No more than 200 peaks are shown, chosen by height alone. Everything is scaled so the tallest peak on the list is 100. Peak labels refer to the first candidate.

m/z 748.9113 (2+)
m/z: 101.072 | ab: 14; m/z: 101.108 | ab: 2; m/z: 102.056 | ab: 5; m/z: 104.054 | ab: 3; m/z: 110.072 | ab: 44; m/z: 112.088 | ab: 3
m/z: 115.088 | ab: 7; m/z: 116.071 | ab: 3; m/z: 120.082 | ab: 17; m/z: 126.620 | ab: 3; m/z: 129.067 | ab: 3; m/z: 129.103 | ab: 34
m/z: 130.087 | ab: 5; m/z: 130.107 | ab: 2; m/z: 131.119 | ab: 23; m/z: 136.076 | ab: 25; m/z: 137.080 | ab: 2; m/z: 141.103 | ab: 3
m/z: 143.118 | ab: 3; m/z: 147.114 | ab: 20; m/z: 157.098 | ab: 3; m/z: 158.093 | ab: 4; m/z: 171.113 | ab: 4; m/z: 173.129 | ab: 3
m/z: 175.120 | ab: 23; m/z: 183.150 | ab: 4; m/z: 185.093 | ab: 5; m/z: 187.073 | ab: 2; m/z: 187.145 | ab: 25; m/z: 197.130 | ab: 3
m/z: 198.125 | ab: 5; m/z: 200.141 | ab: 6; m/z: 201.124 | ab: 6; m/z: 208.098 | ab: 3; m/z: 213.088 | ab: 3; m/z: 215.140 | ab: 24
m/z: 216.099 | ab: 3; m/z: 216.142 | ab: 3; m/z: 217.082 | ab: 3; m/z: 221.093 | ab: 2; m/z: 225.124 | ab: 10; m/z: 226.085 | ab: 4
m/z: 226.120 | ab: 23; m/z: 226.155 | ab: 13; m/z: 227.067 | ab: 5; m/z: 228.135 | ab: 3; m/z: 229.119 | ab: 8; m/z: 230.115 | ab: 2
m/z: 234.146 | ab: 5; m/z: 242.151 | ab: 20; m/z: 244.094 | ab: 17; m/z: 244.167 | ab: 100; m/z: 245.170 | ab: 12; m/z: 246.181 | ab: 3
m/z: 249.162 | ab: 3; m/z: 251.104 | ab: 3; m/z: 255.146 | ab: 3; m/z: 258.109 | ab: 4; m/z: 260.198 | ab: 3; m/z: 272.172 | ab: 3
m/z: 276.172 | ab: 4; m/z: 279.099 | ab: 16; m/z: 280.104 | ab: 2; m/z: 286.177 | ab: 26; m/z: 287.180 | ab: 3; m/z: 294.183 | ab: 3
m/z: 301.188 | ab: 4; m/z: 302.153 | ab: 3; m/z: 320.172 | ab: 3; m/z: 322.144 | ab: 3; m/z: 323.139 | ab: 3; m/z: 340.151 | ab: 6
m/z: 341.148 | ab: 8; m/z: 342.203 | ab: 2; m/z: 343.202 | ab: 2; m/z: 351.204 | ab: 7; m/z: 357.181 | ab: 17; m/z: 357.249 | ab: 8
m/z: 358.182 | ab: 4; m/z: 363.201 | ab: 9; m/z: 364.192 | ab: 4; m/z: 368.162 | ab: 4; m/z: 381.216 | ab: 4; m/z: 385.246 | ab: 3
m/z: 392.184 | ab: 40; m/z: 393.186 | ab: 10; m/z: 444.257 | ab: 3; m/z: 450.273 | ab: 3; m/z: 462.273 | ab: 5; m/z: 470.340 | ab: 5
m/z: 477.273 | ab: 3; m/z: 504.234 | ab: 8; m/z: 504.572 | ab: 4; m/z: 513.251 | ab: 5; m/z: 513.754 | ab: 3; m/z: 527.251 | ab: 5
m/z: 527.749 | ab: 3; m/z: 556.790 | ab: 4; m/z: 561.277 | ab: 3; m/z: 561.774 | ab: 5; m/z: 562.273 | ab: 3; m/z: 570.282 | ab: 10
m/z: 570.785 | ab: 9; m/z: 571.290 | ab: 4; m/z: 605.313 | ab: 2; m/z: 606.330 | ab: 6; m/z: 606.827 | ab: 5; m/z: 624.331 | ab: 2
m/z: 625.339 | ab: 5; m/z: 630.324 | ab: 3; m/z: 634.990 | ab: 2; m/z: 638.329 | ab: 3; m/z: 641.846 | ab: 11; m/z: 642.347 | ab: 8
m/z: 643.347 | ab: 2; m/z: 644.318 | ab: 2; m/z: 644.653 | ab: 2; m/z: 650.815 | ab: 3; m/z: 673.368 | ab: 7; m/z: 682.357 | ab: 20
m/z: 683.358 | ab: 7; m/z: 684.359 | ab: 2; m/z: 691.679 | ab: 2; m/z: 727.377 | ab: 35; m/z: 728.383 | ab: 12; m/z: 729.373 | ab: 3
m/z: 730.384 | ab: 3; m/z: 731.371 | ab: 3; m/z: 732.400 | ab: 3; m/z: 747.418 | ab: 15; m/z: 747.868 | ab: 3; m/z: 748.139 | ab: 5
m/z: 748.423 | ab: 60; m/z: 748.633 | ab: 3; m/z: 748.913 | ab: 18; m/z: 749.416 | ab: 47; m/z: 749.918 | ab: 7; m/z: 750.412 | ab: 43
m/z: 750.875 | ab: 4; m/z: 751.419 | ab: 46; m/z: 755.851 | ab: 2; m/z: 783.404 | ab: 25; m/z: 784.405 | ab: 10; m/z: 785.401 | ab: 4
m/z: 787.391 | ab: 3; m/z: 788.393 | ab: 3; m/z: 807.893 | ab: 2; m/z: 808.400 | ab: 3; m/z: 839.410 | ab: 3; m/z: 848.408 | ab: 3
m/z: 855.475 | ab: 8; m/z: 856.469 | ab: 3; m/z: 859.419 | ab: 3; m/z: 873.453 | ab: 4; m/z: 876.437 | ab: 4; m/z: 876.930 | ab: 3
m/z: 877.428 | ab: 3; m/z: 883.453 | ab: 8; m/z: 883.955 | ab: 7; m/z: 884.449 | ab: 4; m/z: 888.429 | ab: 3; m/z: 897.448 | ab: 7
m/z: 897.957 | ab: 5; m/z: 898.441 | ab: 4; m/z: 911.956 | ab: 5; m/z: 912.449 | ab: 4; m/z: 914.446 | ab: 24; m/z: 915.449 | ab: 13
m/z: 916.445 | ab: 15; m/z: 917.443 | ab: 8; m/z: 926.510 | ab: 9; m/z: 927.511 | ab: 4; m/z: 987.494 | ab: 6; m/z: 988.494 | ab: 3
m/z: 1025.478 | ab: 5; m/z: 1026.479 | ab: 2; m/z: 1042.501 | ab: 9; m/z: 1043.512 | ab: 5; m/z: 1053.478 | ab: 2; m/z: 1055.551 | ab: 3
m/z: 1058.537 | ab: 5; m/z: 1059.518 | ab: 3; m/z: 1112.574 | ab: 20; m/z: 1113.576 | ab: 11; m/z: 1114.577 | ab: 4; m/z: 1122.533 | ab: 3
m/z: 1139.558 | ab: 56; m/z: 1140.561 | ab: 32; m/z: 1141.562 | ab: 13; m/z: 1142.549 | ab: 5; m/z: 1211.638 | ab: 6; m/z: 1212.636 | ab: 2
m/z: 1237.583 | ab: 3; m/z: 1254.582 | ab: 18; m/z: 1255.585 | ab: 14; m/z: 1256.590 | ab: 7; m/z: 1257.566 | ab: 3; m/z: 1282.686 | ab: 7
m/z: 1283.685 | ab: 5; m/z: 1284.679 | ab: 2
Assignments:
- y7+, 727.377
- b3+, 286.177
- a2+, 187.145
- b2+, 215.140
- y1+, 175.120
- y11+, 1112.574
- parent++, 748.913
- y7+ isotope, 728.383
- y13++, 641.846
- y11+ isotope, 1113.576
- y9+, 926.510
- y13++ isotope, 642.347
- y8+, 855.475
- a4+, 357.249
- y13+, 1282.686
- y12++, 606.330
- y12+, 1211.638
- imm(E), 102.056
- y13+ isotope, 1283.685
- y12++ isotope, 606.827
- y7++, 364.192
- y11+ 2nd isotope, 1114.577
- y9+ isotope, 927.511
- y11++, 556.790
- y1-NH3+, 158.093
- y4+, 444.257
- y2+, 272.172
- b3+ isotope, 287.180
- imm(R-NH3), 112.088
- b2-H2O+, 197.130
- y10+, 1055.551
- b2+ isotope, 216.142
- y6+, 630.324
- y2-NH3+, 255.146
- b4+, 385.246
- y13+ 2nd isotope, 1284.679
- y12+ isotope, 1212.636
- imm(K), 101.108
- b7-H2O+, 624.331
Interpretation: TIAVGEAKPGETAPR 0.99
PTMs: none | Molecular formula: C64H109N19O22 | Calculated monoisotopic mass: 1495.7995 Da | Precursor mass error: +5.7 ppm | Backbone bonds with an ion: 11 of 14 | Species: Candida albicans | Neutral mass: 1495.808 Da | Specificity: one end was not made by the enzyme

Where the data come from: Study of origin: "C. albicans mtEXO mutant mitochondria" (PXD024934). Origin (species): Candida albicans. Recorded for this sample: material: isolated mitochondria; extract: FASP trypsin digest. Digest: trypsin. Fragmentation by HCD; spectra measured on LTQ Orbitrap Elite.